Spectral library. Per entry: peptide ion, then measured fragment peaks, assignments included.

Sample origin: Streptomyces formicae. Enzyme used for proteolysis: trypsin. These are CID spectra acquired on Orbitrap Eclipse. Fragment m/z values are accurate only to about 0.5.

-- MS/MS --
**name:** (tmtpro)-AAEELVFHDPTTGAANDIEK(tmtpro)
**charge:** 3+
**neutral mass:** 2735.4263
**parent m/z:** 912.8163
| peak_mz | rel_int | assignment |
| :-: | :-: | :-: |
| 451.3 | 19 | y1 |
| 580.3 | 27 | y2 |
| 658.8 | 100 | b9²⁺ |
| 659.4 | 94 |  |
| 693.5 | 36 | y3 |
| 705.4 | 24 | b4 |
| 710.9 | 17 | y11²⁺ |
| 818.5 | 30 | b5 |
| 836.9 | 31 | y13²⁺ or b13²⁺ |
| 837.4 | 25 |  |
| 872.4 | 22 |  |
| 872.9 | 35 | b14²⁺ |
| 878.0 | 60 |  |
| 895.3 | 20 |  |
| 917.5 | 41 | b6 |
| 918.5 | 28 | b6 13C |
| 922.5 | 18 | y5 |
| 965.5 | 17 |  |
| 993.6 | 29 | y6 |
| 1022.4 | 23 |  |
| 1022.9 | 41 | b17²⁺ |
| 1023.4 | 29 |  |
| 1064.6 | 59 | y7 or b7 |
| 1065.6 | 36 |  |
| 1079.5 | 24 | b18²⁺ |
| 1121.6 | 27 | y8 |
| 1122.6 | 20 | y8 13C |
| 1144.0 | 23 | b19²⁺ |
| 1289.1 | 26 |  |
| 1289.6 | 24 |  |
| 1290.2 | 23 |  |
| 1290.6 | 32 |  |
| 1291.1 | 26 |  |
| 1291.7 | 24 |  |
| 1292.1 | 23 |  |
| 1316.6 | 30 | b9 |
| 1317.6 | 32 |  |
| 1420.8 | 74 | y11 |
| 1421.7 | 67 | y11 13C |
| 1422.7 | 19 |  |
How sure: near certain